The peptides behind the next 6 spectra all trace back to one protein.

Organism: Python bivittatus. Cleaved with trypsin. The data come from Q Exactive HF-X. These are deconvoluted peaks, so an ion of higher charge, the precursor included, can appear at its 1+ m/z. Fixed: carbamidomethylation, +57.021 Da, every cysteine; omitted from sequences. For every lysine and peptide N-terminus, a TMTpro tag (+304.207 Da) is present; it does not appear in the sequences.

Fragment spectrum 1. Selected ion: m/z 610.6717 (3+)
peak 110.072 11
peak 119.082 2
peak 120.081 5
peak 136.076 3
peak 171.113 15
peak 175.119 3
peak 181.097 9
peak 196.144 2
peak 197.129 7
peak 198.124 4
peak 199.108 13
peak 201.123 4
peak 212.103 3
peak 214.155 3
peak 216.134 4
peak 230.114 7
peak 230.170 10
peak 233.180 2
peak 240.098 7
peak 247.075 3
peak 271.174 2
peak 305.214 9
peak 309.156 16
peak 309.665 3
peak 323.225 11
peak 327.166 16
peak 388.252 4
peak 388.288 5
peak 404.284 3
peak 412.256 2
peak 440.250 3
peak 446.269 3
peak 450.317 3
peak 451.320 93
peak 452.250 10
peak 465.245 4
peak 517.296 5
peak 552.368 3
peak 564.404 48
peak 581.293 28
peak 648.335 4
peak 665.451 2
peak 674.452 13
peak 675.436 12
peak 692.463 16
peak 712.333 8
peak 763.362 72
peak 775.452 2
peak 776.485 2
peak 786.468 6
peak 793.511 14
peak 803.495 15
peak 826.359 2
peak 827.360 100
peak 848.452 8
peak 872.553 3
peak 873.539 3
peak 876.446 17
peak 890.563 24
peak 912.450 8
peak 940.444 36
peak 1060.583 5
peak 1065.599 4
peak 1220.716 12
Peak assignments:
  171.11 int(PT-CO)
  181.10 int(PT-H2O)
  199.11 int(PT)
  212.10 int(TQ-H2O)
  230.11 int(TQ)
  247.08 int(MD)
  305.21 whole tag
  309.16 int(PTQ-H2O)
  327.17 int(PTQ)
  388.25 y(4)-H2O 2+
  440.25 int(IPTQ)
  451.32 y(1)
  452.25 b(1)
  517.30 b(2)-CH4SO
  564.40 y(2)
  581.29 b(2)
  648.34 b(3)-CH4SO
  674.45 y(3)-H2O
  675.44 y(3)-NH3
  692.46 y(3)
  712.33 b(3)
  763.36 b(4)-CH4SO
  776.49 y(4)-NH3
  793.51 y(4)
  827.36 b(4)
  872.55 y(5)-H2O
  873.54 y(5)-NH3
  876.45 b(5)-CH4SO
  890.56 y(5)
  912.45 a(5)
  940.44 b(5)
Putative peptide: M[Oxidation]EMDIPTQIK
Estimated confidence: 99%
Alternatives: none in contention

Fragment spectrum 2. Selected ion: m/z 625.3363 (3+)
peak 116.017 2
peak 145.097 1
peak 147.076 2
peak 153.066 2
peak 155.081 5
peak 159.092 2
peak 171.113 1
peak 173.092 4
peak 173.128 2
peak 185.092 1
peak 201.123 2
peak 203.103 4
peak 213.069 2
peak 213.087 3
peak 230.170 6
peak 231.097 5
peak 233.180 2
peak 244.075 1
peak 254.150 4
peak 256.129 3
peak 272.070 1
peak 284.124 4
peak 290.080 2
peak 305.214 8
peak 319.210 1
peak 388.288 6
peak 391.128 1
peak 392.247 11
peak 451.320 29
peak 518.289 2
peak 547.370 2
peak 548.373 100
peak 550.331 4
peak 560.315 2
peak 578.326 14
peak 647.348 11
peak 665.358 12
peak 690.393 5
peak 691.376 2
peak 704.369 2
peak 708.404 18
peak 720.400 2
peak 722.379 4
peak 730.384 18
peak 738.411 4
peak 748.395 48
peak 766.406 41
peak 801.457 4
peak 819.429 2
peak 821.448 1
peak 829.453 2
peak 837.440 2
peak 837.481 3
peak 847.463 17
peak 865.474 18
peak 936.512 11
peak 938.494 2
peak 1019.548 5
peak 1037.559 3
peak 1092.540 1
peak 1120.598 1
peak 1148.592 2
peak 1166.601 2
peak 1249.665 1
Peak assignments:
  145.10 int(AT-CO)
  155.08 int(AT-H2O)
  159.09 immonium W
  171.11 int(VA)
  173.09 int(AT)
  173.13 int(TV-CO)
  201.12 int(TV)
  203.10 int(TE-CO)
  213.09 int(TE-H2O)
  231.10 int(TE)
  272.07 int(EC-H2O)
  290.08 int(EC)
  305.21 whole tag
  391.13 int(TEC)
  392.25 b(1)
  451.32 y(1)
  548.37 y(2)
  550.33 a(2)
  560.32 b(2)-H2O
  578.33 b(2)
  647.35 b(3)-H2O
  665.36 b(3)
  690.39 y(3)-H2O
  691.38 y(3)-NH3
  708.40 y(3)
  738.41 a(4)
  748.40 b(4)-H2O
  766.41 b(4)
  819.43 y(4)-H2O
  837.44 y(4)
  837.48 a(5)
  847.46 b(5)-H2O
  865.47 b(5)
  936.51 b(6)
  938.49 y(5)
  1019.55 b(7)-H2O
  1037.56 b(7)
  1148.59 b(8)-H2O
  1166.60 b(8)
Putative peptide: SWSTVATECPK
Estimated confidence: 99%
Alternatives: none in contention

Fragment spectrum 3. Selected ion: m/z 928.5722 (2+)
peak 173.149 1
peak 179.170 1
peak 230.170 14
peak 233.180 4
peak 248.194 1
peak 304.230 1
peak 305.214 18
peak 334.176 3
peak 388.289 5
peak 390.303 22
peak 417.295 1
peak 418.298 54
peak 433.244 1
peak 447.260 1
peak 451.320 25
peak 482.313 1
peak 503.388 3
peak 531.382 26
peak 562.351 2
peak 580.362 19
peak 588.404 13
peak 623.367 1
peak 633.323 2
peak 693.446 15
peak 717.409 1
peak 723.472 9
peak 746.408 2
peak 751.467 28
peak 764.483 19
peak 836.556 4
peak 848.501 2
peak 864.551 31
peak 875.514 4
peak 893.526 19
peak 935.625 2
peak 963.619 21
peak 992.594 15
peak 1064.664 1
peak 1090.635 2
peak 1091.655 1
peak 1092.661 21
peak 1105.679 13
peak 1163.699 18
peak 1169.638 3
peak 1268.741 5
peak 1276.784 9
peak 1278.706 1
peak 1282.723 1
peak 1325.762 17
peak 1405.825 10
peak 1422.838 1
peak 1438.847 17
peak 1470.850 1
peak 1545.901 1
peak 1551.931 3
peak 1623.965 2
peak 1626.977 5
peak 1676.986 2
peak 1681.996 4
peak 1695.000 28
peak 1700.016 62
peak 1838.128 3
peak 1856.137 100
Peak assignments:
  305.21 whole tag
  334.18 int(IGY)
  390.30 a(1)
  418.30 b(1)
  433.24 int(GYLV)
  447.26 int(IGYL)
  451.32 y(1)
  503.39 a(2)
  531.38 b(2)
  562.35 y(2)-H2O
  580.36 y(2)
  588.40 b(3)
  693.45 y(3)
  723.47 a(4)
  751.47 b(4)
  764.48 y(4)
  836.56 a(5)
  864.55 b(5)
  875.51 y(5)-H2O
  893.53 y(5)
  935.63 a(6)
  963.62 b(6)
  992.59 y(6)
  1064.66 a(7)
  1092.66 b(7)
  1105.68 y(7)
  1163.70 b(8)
  1268.74 y(8)
  1276.78 b(9)
  1325.76 y(9)
  1405.83 b(10)
  1438.85 y(10)
  1856.14 precursor
Putative peptide: IIGYLVEALEK
Estimated confidence: 99%
Alternatives: none in contention

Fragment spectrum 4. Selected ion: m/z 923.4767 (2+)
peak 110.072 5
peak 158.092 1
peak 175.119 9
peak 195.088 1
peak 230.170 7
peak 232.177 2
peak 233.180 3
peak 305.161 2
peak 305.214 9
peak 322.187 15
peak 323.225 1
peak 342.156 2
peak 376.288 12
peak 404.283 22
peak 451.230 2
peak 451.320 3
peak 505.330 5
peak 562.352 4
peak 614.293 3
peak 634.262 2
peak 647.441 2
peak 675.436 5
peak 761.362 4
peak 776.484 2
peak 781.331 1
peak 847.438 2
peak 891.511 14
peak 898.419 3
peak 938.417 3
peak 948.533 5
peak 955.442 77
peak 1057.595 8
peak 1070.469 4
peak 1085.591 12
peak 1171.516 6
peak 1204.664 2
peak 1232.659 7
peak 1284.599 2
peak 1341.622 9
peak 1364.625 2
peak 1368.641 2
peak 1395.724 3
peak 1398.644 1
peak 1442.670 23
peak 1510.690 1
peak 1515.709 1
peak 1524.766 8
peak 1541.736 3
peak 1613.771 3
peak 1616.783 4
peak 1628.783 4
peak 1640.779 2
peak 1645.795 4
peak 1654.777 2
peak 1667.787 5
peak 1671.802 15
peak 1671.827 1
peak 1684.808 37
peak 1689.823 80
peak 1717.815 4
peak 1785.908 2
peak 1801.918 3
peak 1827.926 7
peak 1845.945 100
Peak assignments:
  110.07 immonium H
  158.09 y(1)-NH3
  175.12 y(1)
  195.09 int(GH)
  305.16 y(2)-NH3
  305.21 whole tag
  322.19 y(2)
  342.16 int(GHF)
  376.29 a(1)
  404.28 b(1)
  451.23 y(3)
  505.33 b(2)
  562.35 b(3)
  614.29 y(4)
  647.44 a(4)
  675.44 b(4)
  761.36 y(5)
  776.48 b(5)
  891.51 b(6)
  898.42 y(6)
  938.42 y(7)-NH3
  948.53 b(7)
  955.44 y(7)
  1057.60 a(8)
  1070.47 y(8)
  1085.59 b(8)
  1171.52 y(9)
  1204.66 a(9)
  1232.66 b(9)
  1284.60 y(10)
  1341.62 y(11)
  1395.72 b(10)
  1442.67 y(12)
  1524.77 b(11)
  1671.83 b(12)
  1845.95 precursor
Putative peptide: VTGLTDGHFYEFR
Estimated confidence: 99%
Alternatives: none in contention

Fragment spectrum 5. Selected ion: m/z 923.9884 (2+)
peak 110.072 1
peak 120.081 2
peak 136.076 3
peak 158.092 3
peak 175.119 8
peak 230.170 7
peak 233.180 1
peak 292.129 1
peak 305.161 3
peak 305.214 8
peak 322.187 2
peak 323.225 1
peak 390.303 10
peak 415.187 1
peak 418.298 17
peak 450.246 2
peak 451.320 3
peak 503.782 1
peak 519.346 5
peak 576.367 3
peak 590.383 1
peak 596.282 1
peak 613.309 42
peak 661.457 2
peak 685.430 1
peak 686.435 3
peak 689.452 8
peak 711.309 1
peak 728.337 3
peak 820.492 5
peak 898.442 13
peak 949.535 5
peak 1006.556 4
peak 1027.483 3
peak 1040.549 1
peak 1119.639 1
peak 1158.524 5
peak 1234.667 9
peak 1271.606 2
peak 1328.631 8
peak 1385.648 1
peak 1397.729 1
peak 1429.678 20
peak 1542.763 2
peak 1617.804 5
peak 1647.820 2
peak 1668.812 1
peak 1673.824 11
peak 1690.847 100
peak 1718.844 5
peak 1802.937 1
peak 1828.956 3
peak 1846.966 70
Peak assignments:
  120.08 immonium F
  136.08 immonium Y
  158.09 y(1)-NH3
  175.12 y(1)
  292.13 int(YQ)
  305.16 y(2)-NH3
  305.21 whole tag
  322.19 y(2)
  390.30 a(1)
  418.30 b(1)
  450.25 y(3)
  519.35 b(2)
  576.37 b(3)
  596.28 y(4)-NH3
  613.31 y(4)
  661.46 a(4)
  689.45 b(4)
  711.31 y(5)-NH3
  728.34 y(5)
  820.49 b(5)
  898.44 y(7)
  949.54 b(6)
  1006.56 b(7)
  1027.48 y(8)
  1119.64 b(8)
  1158.52 y(9)
  1234.67 b(9)
  1271.61 y(10)
  1328.63 y(11)
  1397.73 b(10)
  1429.68 y(12)
  1846.97 precursor
Putative peptide: ITGLMEGLDYQFR
Estimated confidence: 99%
Alternatives: none in contention

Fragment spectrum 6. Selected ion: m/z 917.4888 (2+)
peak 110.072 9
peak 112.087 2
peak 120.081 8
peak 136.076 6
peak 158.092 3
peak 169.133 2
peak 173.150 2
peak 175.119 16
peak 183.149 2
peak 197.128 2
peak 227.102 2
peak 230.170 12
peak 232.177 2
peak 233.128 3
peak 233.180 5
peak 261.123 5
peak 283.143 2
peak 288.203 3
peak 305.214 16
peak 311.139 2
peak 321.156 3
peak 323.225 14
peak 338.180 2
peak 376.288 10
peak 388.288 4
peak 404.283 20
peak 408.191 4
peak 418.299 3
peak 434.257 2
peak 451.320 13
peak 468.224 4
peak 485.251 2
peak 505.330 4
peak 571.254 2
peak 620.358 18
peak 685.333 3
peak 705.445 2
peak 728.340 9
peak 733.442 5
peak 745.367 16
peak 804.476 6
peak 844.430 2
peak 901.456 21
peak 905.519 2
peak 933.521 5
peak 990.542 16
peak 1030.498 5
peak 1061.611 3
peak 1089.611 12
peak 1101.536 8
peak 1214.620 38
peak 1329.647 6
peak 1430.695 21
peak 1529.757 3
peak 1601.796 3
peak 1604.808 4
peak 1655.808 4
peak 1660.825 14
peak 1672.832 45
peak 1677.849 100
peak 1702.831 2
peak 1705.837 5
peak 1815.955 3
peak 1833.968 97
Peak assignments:
  112.09 immonium R-NH3
  120.08 immonium F
  136.08 immonium Y
  158.09 y(1)-NH3
  175.12 y(1)
  305.21 whole tag
  321.16 y(2)-NH3
  338.18 y(2)
  376.29 a(1)
  404.28 b(1)
  408.19 int(PYF)
  468.22 y(3)-NH3
  485.25 y(3)
  505.33 b(2)
  571.25 int(PYFY)
  620.36 b(3)
  705.45 a(4)
  728.34 y(5)-NH3
  733.44 b(4)
  745.37 y(5)
  804.48 b(5)
  844.43 y(6)
  901.46 y(7)
  933.52 b(6)
  990.54 b(7)
  1030.50 y(8)
  1061.61 a(8)
  1089.61 b(8)
  1101.54 y(9)
  1214.62 y(10)
  1329.65 y(11)
  1430.70 y(12)
  1833.97 precursor
Putative peptide: VTDLAEGVPYFYR
Estimated confidence: 99%
Alternatives: none in contention

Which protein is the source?
Titin (TTN, A0A9F5I8Y1).